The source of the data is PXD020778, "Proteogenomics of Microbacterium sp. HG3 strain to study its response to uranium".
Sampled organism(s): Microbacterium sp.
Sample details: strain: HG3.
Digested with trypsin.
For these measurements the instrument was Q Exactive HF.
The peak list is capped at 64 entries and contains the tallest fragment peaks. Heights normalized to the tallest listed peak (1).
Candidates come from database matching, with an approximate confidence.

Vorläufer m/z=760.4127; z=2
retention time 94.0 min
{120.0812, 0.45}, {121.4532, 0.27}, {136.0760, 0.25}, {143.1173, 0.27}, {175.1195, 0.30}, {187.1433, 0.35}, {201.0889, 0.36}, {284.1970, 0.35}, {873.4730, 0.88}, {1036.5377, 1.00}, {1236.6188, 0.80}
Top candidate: LGIAEYLSAQLGER
How sure: highly likely, 90%
PTMs: none
Monoisotopic mass: 1518.8042 Da
Error: +4.4 ppm
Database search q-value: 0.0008
Observed mass: 1518.811 Da
Fragment ions:
Imm-Y: 136.0760
a(2): 143.1173
y(1): 175.1195
b(3): 284.1970
y(8): 873.4730
y(9): 1036.5377
y(11): 1236.6188